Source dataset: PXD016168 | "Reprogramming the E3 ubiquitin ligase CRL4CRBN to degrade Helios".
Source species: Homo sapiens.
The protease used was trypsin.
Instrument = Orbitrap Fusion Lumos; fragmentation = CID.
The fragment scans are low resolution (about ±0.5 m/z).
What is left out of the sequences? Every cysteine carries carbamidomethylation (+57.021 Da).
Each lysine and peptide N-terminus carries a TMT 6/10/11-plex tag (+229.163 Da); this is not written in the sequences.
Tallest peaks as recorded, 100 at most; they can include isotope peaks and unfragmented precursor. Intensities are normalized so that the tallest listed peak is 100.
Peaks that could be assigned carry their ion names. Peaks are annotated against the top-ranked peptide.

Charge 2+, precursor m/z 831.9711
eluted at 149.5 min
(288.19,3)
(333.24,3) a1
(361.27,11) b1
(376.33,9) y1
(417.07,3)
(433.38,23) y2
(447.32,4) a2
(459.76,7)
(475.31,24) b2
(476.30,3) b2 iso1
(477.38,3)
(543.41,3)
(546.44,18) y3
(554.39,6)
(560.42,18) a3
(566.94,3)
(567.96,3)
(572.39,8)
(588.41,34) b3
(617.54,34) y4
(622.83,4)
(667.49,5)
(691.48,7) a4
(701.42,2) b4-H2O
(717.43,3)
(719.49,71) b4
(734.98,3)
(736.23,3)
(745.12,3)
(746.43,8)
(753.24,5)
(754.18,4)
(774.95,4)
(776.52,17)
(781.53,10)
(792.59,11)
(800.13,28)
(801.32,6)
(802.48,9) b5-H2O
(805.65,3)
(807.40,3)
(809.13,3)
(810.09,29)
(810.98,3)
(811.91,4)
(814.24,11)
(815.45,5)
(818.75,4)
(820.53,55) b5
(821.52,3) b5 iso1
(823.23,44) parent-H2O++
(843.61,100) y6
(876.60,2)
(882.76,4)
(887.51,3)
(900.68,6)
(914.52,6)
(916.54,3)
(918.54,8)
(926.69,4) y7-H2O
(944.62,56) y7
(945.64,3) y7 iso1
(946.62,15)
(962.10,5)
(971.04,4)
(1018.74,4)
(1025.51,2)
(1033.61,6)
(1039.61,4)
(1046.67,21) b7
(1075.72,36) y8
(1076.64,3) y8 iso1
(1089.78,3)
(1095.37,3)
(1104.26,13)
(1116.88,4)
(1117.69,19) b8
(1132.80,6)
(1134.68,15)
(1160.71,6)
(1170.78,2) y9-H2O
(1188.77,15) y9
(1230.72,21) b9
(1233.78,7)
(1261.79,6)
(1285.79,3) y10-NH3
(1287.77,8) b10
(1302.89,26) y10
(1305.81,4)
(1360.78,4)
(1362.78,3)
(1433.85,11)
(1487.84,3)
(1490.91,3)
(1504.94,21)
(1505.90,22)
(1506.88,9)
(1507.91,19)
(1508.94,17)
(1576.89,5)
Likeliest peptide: MNLMTPEALGK
ID confidence: very high, 99%
Modifications: only the fixed ones
Molecular formula: C67[13C]8H129N15[15N]2O20S2
Calculated mass: 1661.9250 Da
Precursor error: +1.6 ppm
Share of listed intensity explained: 60%
Cleavages seen: 9 of 10
Protein: Exocyst complex component 8 (EXOC8, Q8IYI6)
Measured neutral mass: 1661.928 Da